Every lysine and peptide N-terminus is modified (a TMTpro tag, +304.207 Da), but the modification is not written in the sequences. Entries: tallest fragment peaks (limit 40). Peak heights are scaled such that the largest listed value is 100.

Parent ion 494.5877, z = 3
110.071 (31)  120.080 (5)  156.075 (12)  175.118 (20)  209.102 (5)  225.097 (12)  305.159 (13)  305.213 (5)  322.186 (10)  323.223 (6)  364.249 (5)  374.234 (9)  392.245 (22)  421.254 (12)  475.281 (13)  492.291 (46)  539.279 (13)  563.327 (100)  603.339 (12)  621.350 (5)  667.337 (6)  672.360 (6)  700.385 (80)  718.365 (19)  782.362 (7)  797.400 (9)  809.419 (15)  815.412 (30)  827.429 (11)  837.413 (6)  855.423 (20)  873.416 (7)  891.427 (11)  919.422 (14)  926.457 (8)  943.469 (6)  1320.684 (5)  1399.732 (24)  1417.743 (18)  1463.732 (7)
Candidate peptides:
#1 SM(+15.99)QN(+0.98)HAAVFR	99%
Mods: oxidation on M2 and deamidation on N4
Formula: C57[13C]7H101N17[15N]2O19S
Theoretical neutral mass: 1480.7417 Da
Precursor error: -0.3 ppm
Explained intensity: 77%
Cleavages seen: 9 of 9
Species: Mus musculus
Assigned peaks: y1 +R at 175.118, y2 +F at 322.186, y3 +V at 421.254, y4 +A at 492.291, y5 +A at 563.327, y6 +H at 700.385, y7 +N(+0.98) at 815.412, y8 +Q at 943.469, b1 +S at 392.245, b2 +M(+15.99) at 539.279, b3 +Q at 667.337, b4 +N(+0.98) at 782.362, b5 +H at 919.422, y2-NH3 at 305.159, b2-CH4SO at 475.281, b3-CH4SO at 603.339, b4-CH4SO at 718.365, b5-CH4SO at 855.423, b6-CH4SO at 926.457, a1 at 364.249, a5 at 891.427, internal HA at 209.102, imm(H) at 110.071, imm(F) at 120.080, cleaved tag at 305.213

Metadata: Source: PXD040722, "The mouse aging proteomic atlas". The material is from Mus musculus. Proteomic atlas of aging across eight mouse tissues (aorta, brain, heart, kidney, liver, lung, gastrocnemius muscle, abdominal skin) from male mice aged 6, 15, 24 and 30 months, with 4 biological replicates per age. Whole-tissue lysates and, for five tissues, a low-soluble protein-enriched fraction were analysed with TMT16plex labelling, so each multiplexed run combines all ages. The enzyme used for digestion was trypsin. What were the spectra measured on? Orbitrap Fusion Lumos.